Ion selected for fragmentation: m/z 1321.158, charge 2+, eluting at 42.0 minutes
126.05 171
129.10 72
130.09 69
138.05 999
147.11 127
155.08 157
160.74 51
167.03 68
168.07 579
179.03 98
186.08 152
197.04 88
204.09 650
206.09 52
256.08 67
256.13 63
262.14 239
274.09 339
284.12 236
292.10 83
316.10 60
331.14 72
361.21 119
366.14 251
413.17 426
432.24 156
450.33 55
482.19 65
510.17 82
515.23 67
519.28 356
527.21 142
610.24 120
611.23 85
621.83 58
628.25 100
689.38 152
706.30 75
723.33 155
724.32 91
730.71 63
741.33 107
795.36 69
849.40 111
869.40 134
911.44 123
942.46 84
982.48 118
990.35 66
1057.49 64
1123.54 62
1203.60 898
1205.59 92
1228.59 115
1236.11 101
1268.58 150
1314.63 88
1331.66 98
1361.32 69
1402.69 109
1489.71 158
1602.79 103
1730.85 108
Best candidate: AVPGEENTLQLSAQPGSLC(cam)GLSAVDK [confident]
Modified residues: carbamidomethylation on C19 | Share of listed intensity explained: 42% | Bonds covered: 14 of 25 | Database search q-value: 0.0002 | Protein's organism: Salmo salar | Neutral mass: 2640.301 Da | Order taken from the database: A1-V2, P3-L9, P15-L18, G20-L21
Annotation: {"129.10": "y1-H2O", "130.09": "y1-NH3", "147.11": "y1", "262.14": "y2", "284.12": "int(PGE)", "331.14": "int(LC(cam)G)", "361.21": "y3", "413.17": "int(PGEE)", "432.24": "y4", "515.23": "int(PGSLC(cam))", "519.28": "y5", "527.21": "int(PGEEN)", "628.25": "int(PGEENT)", "689.38": "y7", "849.40": "y8", "911.44": "b9", "1203.60": "y12", "1236.11": "y24++", "1314.63": "y13-NH3", "1331.66": "y13", "1402.69": "y14", "1489.71": "y15", "1602.79": "y16", "1730.85": "y17"}

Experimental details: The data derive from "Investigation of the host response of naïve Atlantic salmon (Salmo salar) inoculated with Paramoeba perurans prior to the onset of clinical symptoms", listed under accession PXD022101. Source species: Salmo salar. Sample conditions: material: blood serum. Enzyme used for proteolysis: trypsin. Instrument: Q Exactive, HCD.